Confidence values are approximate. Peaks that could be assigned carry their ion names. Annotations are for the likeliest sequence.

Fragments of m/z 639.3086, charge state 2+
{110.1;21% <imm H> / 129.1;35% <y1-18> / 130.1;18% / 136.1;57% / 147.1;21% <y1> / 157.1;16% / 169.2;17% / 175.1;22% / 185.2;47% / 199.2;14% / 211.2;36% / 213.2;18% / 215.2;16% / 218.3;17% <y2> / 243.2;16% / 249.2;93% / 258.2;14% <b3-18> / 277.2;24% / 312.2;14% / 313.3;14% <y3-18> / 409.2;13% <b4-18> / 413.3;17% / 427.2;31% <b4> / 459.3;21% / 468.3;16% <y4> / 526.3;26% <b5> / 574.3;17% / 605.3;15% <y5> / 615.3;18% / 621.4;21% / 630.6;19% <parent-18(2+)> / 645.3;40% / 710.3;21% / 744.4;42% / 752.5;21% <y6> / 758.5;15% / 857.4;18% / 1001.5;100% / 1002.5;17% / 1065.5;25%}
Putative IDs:
1. MGSEVFHHLAK, carrying a sodium ion in place of a proton (+21.982 Da) at an undetermined site (90%)

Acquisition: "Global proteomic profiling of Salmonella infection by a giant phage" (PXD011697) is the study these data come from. Conditions of this sample: organism: Salmonella enterica serovar Typhimurium; material: cells; medium: M9CA medium with glucose. The protease here was trypsin. Source instrument: Orbitrap Fusion Lumos. The fragment scans are low resolution (about ±0.5 m/z).